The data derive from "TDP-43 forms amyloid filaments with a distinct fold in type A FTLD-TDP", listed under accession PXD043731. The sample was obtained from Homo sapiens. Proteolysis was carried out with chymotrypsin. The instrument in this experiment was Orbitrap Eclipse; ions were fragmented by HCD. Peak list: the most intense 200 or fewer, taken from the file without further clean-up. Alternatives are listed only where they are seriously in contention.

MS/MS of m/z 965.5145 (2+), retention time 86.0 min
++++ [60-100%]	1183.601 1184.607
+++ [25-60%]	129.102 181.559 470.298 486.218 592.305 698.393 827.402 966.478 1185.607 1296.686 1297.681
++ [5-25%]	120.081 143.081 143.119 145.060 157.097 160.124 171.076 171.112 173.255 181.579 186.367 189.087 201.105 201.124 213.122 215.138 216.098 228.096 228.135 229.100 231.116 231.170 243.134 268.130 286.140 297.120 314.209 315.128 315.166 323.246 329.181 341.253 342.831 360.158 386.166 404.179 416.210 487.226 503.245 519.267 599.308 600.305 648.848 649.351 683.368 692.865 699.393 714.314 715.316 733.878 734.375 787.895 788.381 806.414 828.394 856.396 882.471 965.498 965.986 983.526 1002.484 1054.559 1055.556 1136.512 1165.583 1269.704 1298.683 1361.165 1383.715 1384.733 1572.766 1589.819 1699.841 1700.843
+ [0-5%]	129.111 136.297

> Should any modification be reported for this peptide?
No, there is none to report.

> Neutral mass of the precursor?
1929.014 Da, the result of (m/z minus 1.00728) times 2.

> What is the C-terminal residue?
Leucine or isoleucine, symbol L/I.

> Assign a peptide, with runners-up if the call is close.
KVLEPMPSTAEISTSGAVL
Conf.: 99%

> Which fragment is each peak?
int(SGA) (216.098); int(GAV) (228.135); y2 (231.170); int(PST-H2O) (268.130); int(PST) (286.140); int(SGAV) (315.166); b3-H2O (323.246); b3 (341.253); b4 (470.298); int(PSTAE) (486.218); b10-NH3++ (519.267); b11++ (592.305); b12++ (648.848); b12++ iso1 (649.351); b13-H2O++ (683.368); b6 (698.393); b6 iso1 (699.393); b14-H2O++ (733.878); b14-H2O++ iso1 (734.375); b16-NH3++ (806.414); b8 (882.471); b9 (983.526); b10 (1054.559); b10 iso1 (1055.556); b11-H2O (1165.583); b11 (1183.601); b11 iso1 (1184.607); b11 iso2 (1185.607); b12 (1296.686); b12 iso1 (1297.681); b12 iso2 (1298.683); b13 (1383.715); b17 (1699.841); b17 iso1 (1700.843)

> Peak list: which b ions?
b3, b4, b6, b8, b9, b10, b11, b12, b13 and b17.

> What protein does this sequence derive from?
Contactin-1 (CNTN1, Q12860), residues 277 to 295.

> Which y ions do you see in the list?
y2.